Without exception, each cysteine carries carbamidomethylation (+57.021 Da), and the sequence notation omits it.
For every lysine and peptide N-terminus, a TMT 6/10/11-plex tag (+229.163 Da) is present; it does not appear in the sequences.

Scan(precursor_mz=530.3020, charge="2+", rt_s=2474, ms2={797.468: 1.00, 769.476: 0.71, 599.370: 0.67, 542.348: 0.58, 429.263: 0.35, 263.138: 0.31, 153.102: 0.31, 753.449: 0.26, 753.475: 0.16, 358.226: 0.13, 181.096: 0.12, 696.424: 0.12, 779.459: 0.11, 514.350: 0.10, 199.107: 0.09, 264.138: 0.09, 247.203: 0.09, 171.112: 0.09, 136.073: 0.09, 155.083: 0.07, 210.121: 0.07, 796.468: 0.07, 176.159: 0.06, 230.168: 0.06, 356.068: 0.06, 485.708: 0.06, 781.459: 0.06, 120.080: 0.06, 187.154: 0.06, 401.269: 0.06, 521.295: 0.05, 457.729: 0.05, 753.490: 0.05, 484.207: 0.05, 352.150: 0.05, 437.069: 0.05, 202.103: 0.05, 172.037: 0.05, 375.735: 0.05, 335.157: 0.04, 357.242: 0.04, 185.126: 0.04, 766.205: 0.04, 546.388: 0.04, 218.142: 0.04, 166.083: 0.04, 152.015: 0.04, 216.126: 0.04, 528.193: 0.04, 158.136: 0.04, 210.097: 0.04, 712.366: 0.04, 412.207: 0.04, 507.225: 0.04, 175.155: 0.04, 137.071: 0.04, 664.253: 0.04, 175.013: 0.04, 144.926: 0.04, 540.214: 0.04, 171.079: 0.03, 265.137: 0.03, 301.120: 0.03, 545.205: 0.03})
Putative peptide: QALGPTPF (0.99)
PTMs: only the fixed ones
Molecular formula: C47[13C]4H79N10[15N]O13
Theoretical neutral mass: 1058.5963 Da
Precursor error: -6.5 ppm
Matched intensity: 63%
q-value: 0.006
Neutral mass: 1058.589 Da
Residues the ladder does not order: none
Explained peaks:
Imm-F	120.080
y1	166.083
int(LG)	171.112
int(PT-H2O)	181.096
int(AL)	185.126
int(PT)	199.107
whole tag	230.168
y2	263.138
b1	358.226
a2	401.269
b2	429.263
a3	514.350
p-H2O^2+	521.295
b3	542.348
b4	599.370
b5	696.424
a6	769.476
b6-H2O	779.459
b6	797.468

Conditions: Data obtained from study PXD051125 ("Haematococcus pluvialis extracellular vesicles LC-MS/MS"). Experimental condition: organism: Haematococcus pluvialis; material: extracellular vesicles from culture medium; treatment: high light (350 µmol/m2/s) and sodium acetate (45 mM) stress; extract: exosome protein extraction kit, tryptic peptides; method: TMT labelling, HPLC fractionation, LC-MS/MS. Peptides were generated by digestion with trypsin.